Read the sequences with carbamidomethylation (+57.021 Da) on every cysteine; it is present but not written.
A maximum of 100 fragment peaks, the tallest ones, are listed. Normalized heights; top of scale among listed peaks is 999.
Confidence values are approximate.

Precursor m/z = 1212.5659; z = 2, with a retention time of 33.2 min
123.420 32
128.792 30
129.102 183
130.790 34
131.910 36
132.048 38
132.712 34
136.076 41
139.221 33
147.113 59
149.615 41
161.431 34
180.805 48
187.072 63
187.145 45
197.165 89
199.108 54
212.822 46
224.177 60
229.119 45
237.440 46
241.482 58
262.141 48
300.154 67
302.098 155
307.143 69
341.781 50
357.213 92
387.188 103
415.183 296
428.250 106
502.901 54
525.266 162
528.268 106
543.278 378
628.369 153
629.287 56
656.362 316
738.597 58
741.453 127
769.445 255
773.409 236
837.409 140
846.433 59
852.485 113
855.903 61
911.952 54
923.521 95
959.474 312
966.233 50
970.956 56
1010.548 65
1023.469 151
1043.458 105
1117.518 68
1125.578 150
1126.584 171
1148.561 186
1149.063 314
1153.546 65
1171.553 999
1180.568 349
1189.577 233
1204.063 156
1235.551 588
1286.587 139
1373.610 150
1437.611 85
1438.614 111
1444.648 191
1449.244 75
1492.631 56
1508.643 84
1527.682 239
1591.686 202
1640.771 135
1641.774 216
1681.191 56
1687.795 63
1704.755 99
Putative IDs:
1. KLDADILM(ox)ASDPDADRVGM(ox)ACK [99%]
Modifications: oxidation on M8 and oxidation on M19
Share of listed intensity explained: 67%
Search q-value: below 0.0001
Order not fixed by the main ion series: K1-D3, S10-D11, P12-D13, A14-D15, R16-A20
Identified fragments: 147.113 is y1 +K; 307.143 is y2 +C; 837.409 is y7; 1023.469 is y9 +AD; 1235.551 is y11 +PD; 1437.611 is y13 +SD; 1508.643 is y14 +A; 357.213 is b3 +KLD; 428.250 is b4 +A; 543.278 is b5 +D; 656.362 is b6 +I; 769.445 is b7 +L; 1189.577 is b11; 129.102 is y1-H2O; 773.409 is y7-CH4SO; 959.474 is y9-CH4SO; 1171.553 is y11-CH4SO; 1286.587 is y12-CH4SO; 1373.610 is y13-CH4SO; 1444.648 is y14-CH4SO; 1591.686 is y15-CH4SO; 224.177 is b2-H2O; 525.266 is b5-H2O; 852.485 is b8-CH4SO; 923.521 is b9-CH4SO; 1010.548 is b10-CH4SO; 1125.578 is b11-CH4SO; 628.369 is a6; 741.453 is a7; 1180.568 is p-CH4SO++; 300.154 is internal LDA; 302.098 is internal DAD; 415.183 is internal LDAD; 1126.584 is b11-CH4SO isotope; 1438.614 is y13 isotope

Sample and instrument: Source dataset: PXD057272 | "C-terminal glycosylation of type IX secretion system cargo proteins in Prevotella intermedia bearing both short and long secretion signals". Species of origin: Prevotella intermedia ATCC 25611 = DSM 20706. Sample conditions: strain: ATCC 25611; medium: brain-heart infusion and tryptic soy broth with hemin, vitamin K and cysteine; time: 24 h growth. The digest was prepared with trypsin. Which instrument? Orbitrap Fusion Lumos.